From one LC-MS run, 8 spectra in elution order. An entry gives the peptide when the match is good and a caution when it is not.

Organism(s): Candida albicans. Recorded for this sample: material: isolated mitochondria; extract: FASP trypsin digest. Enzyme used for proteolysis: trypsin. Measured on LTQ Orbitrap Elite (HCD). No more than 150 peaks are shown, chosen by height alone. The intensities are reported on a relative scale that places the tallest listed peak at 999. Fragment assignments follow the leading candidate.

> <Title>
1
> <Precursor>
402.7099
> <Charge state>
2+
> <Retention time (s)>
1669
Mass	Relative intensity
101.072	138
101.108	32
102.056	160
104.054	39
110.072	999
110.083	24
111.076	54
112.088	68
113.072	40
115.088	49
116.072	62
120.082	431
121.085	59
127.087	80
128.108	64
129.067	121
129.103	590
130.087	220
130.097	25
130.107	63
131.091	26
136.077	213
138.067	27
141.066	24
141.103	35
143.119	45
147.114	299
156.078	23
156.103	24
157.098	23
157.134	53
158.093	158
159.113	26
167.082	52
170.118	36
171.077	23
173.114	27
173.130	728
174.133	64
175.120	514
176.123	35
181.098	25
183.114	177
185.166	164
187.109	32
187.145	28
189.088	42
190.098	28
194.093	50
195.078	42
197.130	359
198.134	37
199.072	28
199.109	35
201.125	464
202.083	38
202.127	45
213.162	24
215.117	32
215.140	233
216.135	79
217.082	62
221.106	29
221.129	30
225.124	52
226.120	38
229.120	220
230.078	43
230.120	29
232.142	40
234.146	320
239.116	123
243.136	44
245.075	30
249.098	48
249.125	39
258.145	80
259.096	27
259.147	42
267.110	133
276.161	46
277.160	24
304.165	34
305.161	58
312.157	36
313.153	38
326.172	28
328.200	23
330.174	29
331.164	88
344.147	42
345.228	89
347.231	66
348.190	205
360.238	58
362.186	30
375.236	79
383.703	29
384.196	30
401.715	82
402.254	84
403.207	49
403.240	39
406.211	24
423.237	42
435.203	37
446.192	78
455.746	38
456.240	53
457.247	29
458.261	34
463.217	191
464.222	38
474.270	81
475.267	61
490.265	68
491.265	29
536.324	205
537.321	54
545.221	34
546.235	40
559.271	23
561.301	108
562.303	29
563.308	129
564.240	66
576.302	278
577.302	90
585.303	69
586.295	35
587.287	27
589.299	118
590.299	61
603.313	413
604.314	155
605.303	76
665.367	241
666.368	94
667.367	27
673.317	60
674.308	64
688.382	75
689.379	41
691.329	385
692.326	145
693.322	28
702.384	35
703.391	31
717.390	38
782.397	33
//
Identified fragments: y1 +K 147.114, y2 +S 234.146, y3 +N 348.190, y4 +D 463.217, y5 +L 576.302, y6 +D 691.329, b2 +LD 229.120, y1-H2O 129.103, y1-NH3 130.087, y2-H2O 216.135, y3-NH3 331.164, y4-NH3 446.192, y5-NH3 559.271, y6-H2O 673.317, y6-NH3 674.308, a2 201.125, internal DLD 344.147, K immonium 101.108, y1-H2O M+1 130.107, y1-NH3 M+1 131.091, a2 M+1 202.127, y4 M+1 464.222, y5 M+1 577.302, y6 M+1 692.326
Peptide call: LDLDNSK
Assignment confidence: 99%
Mods: none
Calculated monoisotopic mass: 803.4025 Da
Cleavages seen: 6 of 6
Organism: Candida albicans

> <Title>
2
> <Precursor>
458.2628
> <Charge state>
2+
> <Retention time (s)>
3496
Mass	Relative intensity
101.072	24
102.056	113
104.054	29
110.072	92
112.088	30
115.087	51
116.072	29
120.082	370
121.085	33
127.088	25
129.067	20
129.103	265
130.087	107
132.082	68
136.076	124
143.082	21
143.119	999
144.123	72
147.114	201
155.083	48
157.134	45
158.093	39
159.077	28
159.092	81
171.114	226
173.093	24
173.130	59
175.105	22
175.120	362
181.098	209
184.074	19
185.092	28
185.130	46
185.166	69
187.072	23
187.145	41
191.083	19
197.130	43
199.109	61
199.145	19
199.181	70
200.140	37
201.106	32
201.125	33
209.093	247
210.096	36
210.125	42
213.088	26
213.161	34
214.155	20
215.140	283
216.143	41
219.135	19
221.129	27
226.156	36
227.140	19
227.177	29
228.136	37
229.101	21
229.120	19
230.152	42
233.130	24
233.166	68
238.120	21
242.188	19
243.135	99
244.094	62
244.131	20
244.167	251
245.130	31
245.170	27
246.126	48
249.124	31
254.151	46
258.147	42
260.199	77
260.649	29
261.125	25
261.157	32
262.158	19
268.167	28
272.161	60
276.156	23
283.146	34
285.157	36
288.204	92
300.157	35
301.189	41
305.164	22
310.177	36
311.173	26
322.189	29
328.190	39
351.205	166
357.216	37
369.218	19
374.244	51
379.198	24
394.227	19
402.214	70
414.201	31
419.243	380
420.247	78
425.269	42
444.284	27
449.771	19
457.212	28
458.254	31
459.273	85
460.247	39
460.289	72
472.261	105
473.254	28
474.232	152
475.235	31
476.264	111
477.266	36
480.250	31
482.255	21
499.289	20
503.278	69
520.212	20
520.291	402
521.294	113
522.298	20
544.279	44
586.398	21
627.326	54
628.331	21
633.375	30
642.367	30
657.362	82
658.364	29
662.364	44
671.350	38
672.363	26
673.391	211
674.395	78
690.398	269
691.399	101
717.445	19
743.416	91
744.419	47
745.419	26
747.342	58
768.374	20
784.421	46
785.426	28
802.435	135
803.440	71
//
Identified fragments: y1 +K 147.114, y2 +L 260.199, y3 +N 374.244, y6 +GLE 673.391, y7 +E 802.435, b2 +IE 243.135, b3 +G 300.157, y1-H2O 129.103, y1-NH3 130.087, y2-H2O 242.188, y3-NH3 357.216, y7-H2O 784.421, a2 215.140, a3 272.161, E immonium 102.056, a2 M+1 216.143, y6 M+1 674.395, y7-H2O M+1 785.426, y7 M+1 803.440
Peptide call: IEGLENLK
Assignment confidence: 98%
Mods: none
Calculated monoisotopic mass: 914.5073 Da
Cleavages seen: 6 of 7
Organism: Candida albicans

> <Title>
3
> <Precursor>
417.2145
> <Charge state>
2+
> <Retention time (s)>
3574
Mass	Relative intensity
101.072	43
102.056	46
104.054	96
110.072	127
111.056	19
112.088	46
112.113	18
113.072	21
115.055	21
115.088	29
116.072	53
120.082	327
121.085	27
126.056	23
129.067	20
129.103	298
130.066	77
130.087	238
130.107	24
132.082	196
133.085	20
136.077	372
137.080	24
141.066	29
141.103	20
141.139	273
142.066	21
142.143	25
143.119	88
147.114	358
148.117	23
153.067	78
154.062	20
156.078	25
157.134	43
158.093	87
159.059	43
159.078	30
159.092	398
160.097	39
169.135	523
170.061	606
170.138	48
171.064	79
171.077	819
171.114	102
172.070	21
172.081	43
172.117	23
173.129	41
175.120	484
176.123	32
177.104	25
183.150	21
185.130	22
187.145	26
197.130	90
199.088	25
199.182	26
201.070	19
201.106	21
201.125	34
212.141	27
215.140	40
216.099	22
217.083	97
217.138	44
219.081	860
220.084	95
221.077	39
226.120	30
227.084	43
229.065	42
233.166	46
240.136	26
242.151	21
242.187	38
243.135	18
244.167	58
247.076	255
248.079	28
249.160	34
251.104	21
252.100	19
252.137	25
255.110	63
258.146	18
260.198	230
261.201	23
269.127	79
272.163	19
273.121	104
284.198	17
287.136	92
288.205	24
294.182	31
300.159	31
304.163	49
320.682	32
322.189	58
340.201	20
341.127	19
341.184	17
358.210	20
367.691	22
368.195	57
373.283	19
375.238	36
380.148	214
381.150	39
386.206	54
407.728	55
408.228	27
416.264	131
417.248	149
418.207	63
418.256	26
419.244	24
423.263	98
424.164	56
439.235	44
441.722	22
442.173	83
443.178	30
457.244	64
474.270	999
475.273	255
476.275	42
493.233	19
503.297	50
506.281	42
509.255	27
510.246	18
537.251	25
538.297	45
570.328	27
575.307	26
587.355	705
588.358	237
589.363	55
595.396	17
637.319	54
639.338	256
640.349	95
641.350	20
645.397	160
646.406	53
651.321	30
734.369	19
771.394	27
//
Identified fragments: y1 +R 175.120, y2 +E 304.163, y4 +GL 474.270, y5 +I 587.355, y5^2 294.182, b2 +DM 247.076, y1-NH3 158.093, y2-NH3 287.136, y4-NH3 457.244, y5-NH3 570.328, b2-H2O 229.065, a2 219.081, internal IGL 284.198, internal GLE 300.159, E immonium 102.056, M immonium 104.054, R-NH3 immonium 112.088, y1 M+1 176.123, a2 M+1 220.084, b2 M+1 248.079, y4 M+1 475.273, y4 M+2 476.275, y5 M+1 588.358, y5 M+2 589.363
Peptide call: DMIGLER
Assignment confidence: 45%

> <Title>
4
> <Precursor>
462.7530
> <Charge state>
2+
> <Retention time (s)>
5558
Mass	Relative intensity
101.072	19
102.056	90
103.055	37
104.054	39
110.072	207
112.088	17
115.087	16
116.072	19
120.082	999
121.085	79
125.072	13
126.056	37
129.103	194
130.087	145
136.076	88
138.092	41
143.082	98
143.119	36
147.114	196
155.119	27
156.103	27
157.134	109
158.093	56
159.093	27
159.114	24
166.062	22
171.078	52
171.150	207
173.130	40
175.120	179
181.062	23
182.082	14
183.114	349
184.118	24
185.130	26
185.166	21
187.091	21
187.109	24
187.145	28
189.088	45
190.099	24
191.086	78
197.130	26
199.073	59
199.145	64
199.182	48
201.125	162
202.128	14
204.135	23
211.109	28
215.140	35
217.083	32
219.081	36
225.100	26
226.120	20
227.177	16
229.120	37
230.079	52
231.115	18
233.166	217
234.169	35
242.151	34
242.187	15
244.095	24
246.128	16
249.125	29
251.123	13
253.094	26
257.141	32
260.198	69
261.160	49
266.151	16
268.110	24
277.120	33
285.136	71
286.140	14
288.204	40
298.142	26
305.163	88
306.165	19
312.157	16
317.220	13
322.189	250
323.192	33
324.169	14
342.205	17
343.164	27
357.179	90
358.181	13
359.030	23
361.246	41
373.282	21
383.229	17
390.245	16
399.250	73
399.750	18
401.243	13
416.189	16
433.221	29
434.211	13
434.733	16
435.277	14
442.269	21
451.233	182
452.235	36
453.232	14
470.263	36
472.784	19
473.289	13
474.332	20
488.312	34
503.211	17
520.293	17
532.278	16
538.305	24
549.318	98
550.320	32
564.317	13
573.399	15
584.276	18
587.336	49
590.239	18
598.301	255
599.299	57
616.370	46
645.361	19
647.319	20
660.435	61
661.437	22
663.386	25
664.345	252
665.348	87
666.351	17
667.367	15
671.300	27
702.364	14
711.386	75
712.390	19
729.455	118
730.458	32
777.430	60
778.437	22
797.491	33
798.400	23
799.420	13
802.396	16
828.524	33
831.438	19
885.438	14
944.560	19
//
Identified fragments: y1 +K 147.114, y7 777.430, b2 +FI 261.160, b6 664.345, y1-H2O 129.103, y1-NH3 130.087, b6-NH3 647.319, b6-NH3^2 324.169, a2 233.166, M immonium 104.054, F immonium 120.082, F immonium M+1 121.085, a2 M+1 234.169, b6 M+1 665.348, b6 M+2 666.351, y7 M+1 778.437
Peptide call: FIKSMGNK
Assignment confidence: 45%

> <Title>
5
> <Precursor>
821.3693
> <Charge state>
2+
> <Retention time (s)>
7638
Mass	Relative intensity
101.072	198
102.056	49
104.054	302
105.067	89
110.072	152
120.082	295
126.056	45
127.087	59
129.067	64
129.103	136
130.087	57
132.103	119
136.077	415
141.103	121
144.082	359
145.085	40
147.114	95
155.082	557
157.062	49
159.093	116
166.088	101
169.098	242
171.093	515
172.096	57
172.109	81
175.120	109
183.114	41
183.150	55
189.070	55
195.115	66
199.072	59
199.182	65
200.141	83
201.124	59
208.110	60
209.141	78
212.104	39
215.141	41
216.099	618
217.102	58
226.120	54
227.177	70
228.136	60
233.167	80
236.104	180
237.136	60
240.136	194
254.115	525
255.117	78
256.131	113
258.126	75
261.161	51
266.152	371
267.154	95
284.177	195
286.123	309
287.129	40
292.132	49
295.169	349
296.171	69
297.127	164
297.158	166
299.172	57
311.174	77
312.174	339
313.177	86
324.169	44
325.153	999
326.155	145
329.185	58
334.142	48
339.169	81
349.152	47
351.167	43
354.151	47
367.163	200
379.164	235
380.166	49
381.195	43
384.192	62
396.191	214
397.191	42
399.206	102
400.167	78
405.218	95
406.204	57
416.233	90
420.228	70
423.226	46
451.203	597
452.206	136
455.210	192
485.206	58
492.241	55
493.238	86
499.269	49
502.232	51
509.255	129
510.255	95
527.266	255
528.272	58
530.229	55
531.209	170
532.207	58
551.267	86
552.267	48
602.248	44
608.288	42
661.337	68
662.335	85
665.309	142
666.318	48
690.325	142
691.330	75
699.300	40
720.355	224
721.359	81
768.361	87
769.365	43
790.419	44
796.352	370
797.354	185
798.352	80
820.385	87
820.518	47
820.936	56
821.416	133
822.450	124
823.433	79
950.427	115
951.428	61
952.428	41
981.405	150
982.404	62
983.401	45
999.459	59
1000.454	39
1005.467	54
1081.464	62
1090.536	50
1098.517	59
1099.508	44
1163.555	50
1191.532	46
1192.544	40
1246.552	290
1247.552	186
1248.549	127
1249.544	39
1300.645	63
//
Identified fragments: nothing assigned
Peptide call: no reliable match

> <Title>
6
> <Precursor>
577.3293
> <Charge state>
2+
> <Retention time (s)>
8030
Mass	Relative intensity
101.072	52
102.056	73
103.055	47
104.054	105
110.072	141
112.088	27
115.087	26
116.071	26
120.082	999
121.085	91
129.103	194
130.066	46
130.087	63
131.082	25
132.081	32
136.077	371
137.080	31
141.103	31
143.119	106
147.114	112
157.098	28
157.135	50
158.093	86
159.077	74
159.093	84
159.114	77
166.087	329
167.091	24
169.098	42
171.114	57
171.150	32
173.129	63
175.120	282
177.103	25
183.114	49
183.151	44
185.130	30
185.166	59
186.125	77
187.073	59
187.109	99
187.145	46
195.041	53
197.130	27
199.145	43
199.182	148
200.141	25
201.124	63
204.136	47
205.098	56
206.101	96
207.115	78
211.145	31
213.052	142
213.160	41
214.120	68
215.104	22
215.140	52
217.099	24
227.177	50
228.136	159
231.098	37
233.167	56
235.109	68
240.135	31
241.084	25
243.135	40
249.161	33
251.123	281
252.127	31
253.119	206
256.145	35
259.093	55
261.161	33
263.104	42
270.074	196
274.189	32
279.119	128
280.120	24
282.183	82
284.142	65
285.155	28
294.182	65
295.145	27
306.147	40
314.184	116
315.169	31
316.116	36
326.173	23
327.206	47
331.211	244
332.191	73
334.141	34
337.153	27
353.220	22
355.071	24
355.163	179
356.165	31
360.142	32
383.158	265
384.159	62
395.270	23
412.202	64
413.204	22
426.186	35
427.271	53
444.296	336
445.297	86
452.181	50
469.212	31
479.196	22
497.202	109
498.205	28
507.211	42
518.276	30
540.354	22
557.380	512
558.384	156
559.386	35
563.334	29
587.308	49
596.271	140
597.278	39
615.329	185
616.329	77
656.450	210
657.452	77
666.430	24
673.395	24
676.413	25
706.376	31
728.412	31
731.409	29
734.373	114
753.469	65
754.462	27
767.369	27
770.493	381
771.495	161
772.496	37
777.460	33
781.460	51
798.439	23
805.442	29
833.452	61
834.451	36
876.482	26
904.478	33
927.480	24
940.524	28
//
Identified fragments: nothing assigned
Peptide call: not identified

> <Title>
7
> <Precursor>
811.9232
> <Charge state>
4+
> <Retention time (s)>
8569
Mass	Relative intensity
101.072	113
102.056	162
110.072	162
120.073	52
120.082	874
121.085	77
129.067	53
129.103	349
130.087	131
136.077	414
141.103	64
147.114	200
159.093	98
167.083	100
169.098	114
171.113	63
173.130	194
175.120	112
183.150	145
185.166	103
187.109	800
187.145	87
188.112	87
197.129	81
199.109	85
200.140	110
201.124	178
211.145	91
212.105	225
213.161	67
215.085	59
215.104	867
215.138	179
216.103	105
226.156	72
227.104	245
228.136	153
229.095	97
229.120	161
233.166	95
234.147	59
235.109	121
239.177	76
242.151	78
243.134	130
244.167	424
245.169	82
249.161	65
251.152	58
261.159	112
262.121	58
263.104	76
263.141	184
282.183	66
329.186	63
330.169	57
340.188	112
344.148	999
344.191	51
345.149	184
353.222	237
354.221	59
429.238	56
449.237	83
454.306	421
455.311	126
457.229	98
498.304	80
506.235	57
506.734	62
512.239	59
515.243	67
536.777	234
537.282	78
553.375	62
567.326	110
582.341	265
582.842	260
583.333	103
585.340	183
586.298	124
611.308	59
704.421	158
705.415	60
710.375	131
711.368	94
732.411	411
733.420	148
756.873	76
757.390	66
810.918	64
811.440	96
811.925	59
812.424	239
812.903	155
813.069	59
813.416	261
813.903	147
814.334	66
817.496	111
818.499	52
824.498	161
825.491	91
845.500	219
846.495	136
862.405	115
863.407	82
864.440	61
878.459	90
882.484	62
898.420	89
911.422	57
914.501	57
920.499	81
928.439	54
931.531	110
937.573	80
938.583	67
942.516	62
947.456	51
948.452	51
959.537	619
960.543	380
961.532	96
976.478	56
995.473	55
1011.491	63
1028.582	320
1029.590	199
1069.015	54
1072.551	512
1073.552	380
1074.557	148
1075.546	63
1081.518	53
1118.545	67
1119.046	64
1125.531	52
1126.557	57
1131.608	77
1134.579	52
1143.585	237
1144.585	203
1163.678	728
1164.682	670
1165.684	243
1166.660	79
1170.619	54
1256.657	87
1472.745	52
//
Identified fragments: nothing assigned
Peptide call: not identified

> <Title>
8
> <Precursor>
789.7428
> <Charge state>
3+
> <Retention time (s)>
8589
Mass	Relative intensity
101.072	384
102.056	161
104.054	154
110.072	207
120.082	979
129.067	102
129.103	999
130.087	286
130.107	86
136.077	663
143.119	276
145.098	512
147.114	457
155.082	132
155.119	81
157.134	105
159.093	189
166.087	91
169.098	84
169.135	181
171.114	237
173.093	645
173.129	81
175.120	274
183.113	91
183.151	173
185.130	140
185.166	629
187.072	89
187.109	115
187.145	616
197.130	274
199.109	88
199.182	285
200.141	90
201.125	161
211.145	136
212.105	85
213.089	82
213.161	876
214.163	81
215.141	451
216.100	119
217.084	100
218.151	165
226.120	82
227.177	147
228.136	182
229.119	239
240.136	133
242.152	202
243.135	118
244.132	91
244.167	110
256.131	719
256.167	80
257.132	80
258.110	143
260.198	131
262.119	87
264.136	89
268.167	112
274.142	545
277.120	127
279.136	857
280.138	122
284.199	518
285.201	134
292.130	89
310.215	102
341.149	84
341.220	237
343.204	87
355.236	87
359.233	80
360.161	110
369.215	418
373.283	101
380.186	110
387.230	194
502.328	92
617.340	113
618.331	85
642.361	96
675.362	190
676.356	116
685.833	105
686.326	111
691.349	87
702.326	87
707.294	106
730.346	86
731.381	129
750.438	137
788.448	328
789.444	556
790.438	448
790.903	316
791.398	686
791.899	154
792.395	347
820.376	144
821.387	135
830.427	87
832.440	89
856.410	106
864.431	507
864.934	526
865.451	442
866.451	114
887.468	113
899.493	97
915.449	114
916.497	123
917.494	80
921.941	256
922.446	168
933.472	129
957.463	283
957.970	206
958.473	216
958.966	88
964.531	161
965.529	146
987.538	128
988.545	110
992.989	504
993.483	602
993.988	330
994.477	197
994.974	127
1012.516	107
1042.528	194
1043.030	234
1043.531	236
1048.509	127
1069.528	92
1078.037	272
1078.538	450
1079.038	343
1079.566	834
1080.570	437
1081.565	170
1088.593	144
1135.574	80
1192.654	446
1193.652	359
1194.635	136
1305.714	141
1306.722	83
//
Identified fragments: nothing assigned
Peptide call: not identified